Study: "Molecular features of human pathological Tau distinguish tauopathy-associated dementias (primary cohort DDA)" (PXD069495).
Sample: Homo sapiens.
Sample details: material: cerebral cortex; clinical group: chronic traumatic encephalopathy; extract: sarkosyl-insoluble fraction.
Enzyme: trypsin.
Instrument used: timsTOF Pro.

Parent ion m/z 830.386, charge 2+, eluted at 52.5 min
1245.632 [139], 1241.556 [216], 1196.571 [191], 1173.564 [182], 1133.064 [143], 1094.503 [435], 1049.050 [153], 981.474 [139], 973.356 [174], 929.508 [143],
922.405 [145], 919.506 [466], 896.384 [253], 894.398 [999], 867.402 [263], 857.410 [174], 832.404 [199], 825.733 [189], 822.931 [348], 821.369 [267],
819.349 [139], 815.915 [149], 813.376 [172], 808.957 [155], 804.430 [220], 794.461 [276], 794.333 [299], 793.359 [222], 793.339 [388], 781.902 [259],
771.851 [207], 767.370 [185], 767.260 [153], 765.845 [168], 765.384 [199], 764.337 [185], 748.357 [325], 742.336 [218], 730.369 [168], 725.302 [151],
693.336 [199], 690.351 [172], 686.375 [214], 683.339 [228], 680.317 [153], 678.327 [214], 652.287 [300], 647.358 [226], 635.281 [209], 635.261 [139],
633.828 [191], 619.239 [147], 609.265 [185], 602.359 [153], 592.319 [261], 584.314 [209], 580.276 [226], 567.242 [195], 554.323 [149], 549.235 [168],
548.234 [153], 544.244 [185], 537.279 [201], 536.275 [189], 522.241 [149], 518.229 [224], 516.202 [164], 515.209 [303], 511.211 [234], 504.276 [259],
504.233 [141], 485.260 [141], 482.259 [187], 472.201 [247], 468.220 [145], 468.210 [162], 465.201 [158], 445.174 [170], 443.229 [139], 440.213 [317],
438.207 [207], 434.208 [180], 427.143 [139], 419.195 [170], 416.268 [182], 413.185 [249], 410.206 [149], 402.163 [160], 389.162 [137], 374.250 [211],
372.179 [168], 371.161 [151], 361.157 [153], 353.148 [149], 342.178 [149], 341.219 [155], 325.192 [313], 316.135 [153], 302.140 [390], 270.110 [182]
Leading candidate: TAEYTSITDC(pam)IDTR
Posterior probability: 0.99
Mods: propionamide on C10
Elemental formula: C68H110N18O28S
Cleavages seen: 7 of 13
Source protein: Transient receptor potential cation channel subfamily M member 3 (TRPM3, Q9HCF6)
Position in protein: 1566-1579
Taxon: Homo sapiens
Neutral mass: 1658.757 Da
Residues whose order the peaks leave open: T1-E3, S6-I7, I11-R14
Matched peaks:
- 302.140: b3
- 465.201: b4
- 504.276: y4
- 548.234: b5-H2O
- 635.261: b6-H2O
- 678.327: y5
- 748.357: b7-H2O
- 793.359: y6
- 821.369: parent-H2O^2
- 867.402: b8
- 894.398: y7
- 1094.503: y9